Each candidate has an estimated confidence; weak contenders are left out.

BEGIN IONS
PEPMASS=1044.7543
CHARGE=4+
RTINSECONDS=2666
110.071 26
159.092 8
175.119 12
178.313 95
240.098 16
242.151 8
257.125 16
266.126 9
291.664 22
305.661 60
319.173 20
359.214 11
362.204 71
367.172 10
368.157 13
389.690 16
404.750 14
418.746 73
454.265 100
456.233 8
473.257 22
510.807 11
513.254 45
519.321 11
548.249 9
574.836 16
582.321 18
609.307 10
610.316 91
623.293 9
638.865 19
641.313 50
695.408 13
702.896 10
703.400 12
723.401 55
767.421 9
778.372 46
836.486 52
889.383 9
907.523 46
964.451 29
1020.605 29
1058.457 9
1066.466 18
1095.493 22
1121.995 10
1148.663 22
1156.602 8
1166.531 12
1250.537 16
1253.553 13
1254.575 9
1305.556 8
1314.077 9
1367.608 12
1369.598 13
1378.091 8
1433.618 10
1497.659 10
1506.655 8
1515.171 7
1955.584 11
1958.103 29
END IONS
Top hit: (tmt)-ENHLLALQQQQQQQQHQQQNENSAMWHQGHGSR (99%)
Chemical formula: C170[13C]4H268N61[15N]O57S | Monoisotopic mass: 4174.9804 Da | Intensity explained: 76% | Backbone bonds with an ion: 22 of 32 | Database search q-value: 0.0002
Identified fragments: 454.265: b6^2, 610.316: b3, 418.746: b5^2, 362.204: b4^2, 305.661: b3^2, 723.401: b4, 836.486: b5, 641.313: y6, 778.372: y7, 907.523: b6, 513.254: y5, 964.451: y8, 1020.605: b7, 110.071: immonium H, 473.257: b2, 1148.663: b8, 1095.493: y9, 319.173: y3, 638.865: b9^2, 582.321: a3, 1066.466: y18^2, 389.690: y7^2, 257.125: int QQ, 574.836: b8^2, 695.408: a4, 1253.553: y11, 1367.608: y12, 175.119: y1, 703.400: b10^2 isotope, 1166.531: y10, 359.214: b1, 510.807: b7^2, 702.896: b10^2, 548.249: y9^2, 266.126: int QH, 1314.077: y22-NH3^2, 456.233: y4, 1378.091: y23-NH3^2, 159.092: immonium W, 242.151: int LQ

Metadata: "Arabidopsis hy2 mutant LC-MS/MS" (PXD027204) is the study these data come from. Derived from Arabidopsis thaliana. Conditions of this sample: strain: Col-4; material: seedlings; genotype: wild type; medium: half-strength Murashige and Skoog, 1% sucrose, agar; fraction: 5. Protease used: trypsin. Setup: Orbitrap Fusion Lumos, HCD.